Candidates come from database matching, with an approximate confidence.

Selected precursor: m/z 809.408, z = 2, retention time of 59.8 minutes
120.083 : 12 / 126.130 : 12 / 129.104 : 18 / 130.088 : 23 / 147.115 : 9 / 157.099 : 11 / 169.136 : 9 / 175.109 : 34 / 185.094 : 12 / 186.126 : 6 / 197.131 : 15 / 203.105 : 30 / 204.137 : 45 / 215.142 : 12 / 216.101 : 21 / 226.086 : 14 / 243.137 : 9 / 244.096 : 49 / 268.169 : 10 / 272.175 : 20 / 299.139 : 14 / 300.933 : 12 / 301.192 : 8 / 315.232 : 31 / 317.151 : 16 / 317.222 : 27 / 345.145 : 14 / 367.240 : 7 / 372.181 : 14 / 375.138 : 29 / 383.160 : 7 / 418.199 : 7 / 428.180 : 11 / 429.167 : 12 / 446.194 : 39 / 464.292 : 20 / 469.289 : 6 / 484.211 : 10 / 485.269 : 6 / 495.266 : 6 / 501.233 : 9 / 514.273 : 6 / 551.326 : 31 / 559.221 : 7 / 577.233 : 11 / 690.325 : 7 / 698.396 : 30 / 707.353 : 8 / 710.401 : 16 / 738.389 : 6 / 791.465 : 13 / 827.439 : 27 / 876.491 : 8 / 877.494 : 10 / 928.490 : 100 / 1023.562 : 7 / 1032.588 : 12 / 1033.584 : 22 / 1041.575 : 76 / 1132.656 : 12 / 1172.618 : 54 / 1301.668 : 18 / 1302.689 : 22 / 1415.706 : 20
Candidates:
  TTNEMLTEFSFLGK [0.99]
Chemical formula: C72H112N16O24S
Share of listed intensity explained: 74%
Cleavages seen: 12 of 13
From protein: DNA polymerase III PolC-type (polC, A0A7Z8G3P4)
Measured neutral mass: 1616.801 Da
Stretches of unproven order: none
Annotated peaks:
mz,ion
120.083,imm(F)
129.104,y1-H2O
130.088,y1-NH3
147.115,y1
175.109,a2
185.094,b2-H2O
186.126,y2-H2O
197.131,LT-H2O internal
203.105,b2
204.137,y2
215.142,LT internal
216.101,TN internal
226.086,NE-H2O internal
244.096,NE internal
299.139,b3-H2O
317.151,b3
317.222,y3
345.145,TNE internal
375.138,NEM internal
418.199,a4
428.180,b4-H2O
429.167,b4-NH3
446.194,b4
464.292,y4
495.266,FSFL internal
551.326,y5
559.221,b5-H2O
577.233,b5
690.325,b6
698.396,y6
827.439,y7
928.490,y8
1023.562,y9-H2O
1041.575,y9
1172.618,y10
1301.668,y11
1415.706,y12
Further peaks fit a co-eluting peptide: EIEIVGVSTIADTLR (2+, m/z 808.46): b2 243.137, b3 372.181, b4 485.269, y8 876.491, y10 1032.588

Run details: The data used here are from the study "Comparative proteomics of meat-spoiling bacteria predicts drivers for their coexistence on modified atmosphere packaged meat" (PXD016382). Experimental condition: material: bacterial cells; medium: meat simulation medium; time: exponential growth phase. The peptides come from proteins digested with trypsin. MS/MS on Q Exactive HF-X, fragmentation by HCD.